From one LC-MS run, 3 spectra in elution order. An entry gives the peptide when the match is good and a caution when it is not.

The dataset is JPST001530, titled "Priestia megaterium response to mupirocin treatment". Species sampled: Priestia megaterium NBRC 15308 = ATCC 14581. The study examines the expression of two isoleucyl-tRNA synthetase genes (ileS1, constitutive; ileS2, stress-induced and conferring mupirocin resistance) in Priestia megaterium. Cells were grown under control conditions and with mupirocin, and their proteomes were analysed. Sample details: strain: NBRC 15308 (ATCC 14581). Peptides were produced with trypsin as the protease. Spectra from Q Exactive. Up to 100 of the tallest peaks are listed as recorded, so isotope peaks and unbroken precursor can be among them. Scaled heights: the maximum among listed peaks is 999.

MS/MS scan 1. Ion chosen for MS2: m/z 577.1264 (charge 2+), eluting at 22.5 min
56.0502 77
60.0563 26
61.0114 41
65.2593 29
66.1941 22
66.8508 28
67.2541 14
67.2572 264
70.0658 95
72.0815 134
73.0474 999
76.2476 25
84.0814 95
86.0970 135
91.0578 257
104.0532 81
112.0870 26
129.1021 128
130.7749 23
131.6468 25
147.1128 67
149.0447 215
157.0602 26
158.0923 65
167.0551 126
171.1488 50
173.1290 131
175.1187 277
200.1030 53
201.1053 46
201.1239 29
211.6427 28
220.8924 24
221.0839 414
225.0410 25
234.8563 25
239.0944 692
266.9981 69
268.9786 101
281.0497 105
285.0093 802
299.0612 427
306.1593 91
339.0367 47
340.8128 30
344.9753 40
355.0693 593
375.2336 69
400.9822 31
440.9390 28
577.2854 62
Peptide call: not identified

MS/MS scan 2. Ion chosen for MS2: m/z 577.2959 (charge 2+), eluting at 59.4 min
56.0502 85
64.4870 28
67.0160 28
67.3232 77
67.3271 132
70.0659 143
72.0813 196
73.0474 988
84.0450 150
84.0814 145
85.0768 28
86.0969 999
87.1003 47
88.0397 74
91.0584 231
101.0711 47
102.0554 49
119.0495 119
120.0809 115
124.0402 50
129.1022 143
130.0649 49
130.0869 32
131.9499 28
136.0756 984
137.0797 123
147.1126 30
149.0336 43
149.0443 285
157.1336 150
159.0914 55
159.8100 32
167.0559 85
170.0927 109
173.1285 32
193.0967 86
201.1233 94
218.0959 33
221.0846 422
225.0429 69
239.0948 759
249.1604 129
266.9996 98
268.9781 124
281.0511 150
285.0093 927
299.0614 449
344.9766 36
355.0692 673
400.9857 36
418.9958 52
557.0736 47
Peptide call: no reliable match

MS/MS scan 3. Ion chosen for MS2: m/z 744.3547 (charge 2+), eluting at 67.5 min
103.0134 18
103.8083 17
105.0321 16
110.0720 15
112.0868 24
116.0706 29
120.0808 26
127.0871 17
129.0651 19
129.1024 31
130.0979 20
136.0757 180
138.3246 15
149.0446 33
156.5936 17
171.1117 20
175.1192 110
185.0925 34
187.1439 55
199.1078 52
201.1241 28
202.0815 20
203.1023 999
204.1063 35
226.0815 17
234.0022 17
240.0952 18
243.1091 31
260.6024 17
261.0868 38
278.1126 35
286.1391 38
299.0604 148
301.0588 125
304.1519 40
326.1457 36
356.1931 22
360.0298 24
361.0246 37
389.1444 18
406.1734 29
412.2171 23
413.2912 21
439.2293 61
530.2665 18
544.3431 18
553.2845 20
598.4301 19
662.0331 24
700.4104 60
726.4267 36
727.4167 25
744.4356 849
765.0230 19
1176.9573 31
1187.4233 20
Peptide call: YNQLYSNLTSTPS [60%]
Peak identities: 203.1023 y2 +PS | 304.1519 y3 +T | 278.1126 b2 +YN | 406.1734 b3 +Q | 185.0925 y2-H2O | 286.1391 y3-H2O | 261.0868 b2-NH3 | 389.1444 b3-NH3 | 171.1117 internal TP-CO | 199.1078 internal TP | 202.0815 internal SN | 243.1091 internal NQ | 356.1931 internal NQL | 136.0757 Y immonium | 204.1063 y2 13C